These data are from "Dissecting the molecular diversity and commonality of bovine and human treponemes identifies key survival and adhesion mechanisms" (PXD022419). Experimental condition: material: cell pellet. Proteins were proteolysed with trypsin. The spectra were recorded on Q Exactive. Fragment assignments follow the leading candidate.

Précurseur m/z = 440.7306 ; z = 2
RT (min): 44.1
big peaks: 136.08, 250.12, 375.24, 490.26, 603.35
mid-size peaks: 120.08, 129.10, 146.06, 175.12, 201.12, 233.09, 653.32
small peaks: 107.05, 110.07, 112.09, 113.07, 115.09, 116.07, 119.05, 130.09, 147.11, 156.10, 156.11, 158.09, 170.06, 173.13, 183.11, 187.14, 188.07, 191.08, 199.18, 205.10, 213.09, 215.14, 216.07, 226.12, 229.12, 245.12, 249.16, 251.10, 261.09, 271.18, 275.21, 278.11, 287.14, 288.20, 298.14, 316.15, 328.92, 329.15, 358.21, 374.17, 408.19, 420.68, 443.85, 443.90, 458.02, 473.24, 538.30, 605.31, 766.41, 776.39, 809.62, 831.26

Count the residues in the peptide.
Its length is 7 residues.

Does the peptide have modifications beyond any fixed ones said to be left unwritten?
No, none.

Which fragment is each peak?
175.12 y1+, 288.20 y2+, 375.24 y3+, 490.26 y4+, 603.35 y5+, 766.41 y6+, 278.11 b2+, 158.09 y1-NH3+, 271.18 y2-NH3+, 358.21 y3-NH3+, 473.24 y4-NH3+, 261.09 b2-NH3+, 374.17 b3-NH3+, 250.12 a2+, 173.13 int(SL-CO), 183.11 int(SL-H2O), 201.12 int(SL), 229.12 int(LD), 298.14 int(LDS-H2O), 316.15 int(LDS), 112.09 R-NH3 immonium, 136.08 Y immonium

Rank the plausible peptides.
NYLDSLR - 0.99